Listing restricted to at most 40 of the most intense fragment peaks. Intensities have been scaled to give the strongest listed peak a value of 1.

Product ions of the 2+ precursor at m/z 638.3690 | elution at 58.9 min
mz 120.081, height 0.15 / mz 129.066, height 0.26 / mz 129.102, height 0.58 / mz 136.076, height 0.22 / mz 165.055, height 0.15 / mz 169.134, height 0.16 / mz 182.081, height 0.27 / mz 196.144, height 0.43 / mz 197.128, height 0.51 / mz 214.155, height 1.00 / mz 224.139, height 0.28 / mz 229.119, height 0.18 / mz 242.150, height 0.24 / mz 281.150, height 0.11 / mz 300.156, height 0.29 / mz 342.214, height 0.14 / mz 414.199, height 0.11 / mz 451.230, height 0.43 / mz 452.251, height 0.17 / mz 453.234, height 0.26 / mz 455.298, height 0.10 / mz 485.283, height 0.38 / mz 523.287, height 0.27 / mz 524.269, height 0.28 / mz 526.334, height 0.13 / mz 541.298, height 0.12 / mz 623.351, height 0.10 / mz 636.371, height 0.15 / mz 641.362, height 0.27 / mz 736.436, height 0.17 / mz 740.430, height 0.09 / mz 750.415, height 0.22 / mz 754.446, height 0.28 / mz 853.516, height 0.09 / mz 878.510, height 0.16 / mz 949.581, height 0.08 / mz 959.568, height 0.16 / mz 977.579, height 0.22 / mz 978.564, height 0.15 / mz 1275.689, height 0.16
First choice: QIIDAINKVVY (prob. 0.90)
Modified residues: none; Formula: C59H98N14O17; Calculated mass: 1274.7234 Da; Explained intensity: 52%; Backbone bonds with an ion: 4 of 10; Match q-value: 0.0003; Protein match: Collagen alpha-3(VI) chain (COL6A3, P12111); Precursor neutral mass: 1274.723 Da
Fragment matches: Y immonium at 136.076, y1 at 182.081, a2 at 214.155, b2-H2O at 224.139, ID internal at 229.119, b2 at 242.150, y2 at 281.150, IDA internal at 300.156, NKV internal at 342.214, DAIN internal at 414.199, b4-H2O at 452.251, b4-NH3 at 453.234, INKV internal at 455.298, b5-H2O at 523.287, b5-NH3 at 524.269, b5 at 541.298, b6-H2O at 636.371, b7-H2O at 750.415, b8-H2O at 878.510, b9-H2O at 977.579, b9-NH3 at 978.564

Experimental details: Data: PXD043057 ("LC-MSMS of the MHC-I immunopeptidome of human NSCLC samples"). In terms of species, the sample is from Homo sapiens. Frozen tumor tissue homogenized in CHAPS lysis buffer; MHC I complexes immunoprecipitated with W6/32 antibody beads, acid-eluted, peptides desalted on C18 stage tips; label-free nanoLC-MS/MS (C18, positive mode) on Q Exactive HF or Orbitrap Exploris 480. Conditions of this sample: material: lung tumor tissue; clinical group: non-small cell lung carcinoma; extract: MHC class I immunoprecipitation (W6/32), eluted peptides. Enzyme: none (no digestion step).